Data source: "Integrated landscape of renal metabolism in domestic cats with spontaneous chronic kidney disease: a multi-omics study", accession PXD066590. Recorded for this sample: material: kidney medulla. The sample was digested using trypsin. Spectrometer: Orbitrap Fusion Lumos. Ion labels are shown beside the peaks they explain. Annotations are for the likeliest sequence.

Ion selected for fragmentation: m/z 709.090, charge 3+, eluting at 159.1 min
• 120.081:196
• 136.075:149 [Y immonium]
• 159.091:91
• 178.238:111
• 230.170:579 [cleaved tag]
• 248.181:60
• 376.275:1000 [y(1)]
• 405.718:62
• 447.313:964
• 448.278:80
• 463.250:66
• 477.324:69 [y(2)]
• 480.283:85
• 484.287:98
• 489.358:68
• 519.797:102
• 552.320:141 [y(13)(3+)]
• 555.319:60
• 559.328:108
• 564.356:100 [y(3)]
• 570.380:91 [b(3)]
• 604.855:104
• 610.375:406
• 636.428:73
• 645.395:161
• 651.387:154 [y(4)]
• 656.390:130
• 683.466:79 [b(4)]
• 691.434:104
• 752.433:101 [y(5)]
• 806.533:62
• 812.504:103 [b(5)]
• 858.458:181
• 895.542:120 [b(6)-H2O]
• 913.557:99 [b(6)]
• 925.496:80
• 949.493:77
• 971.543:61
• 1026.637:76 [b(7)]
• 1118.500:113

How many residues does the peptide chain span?
15 residues in total.

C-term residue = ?
Lysine [K].

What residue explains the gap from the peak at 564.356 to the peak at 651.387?
Gap 87.031: serine (S), residue mass 87.032.

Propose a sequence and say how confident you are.
(+229.16)-QLVLETLYALTSSTK(+229.16), 0.99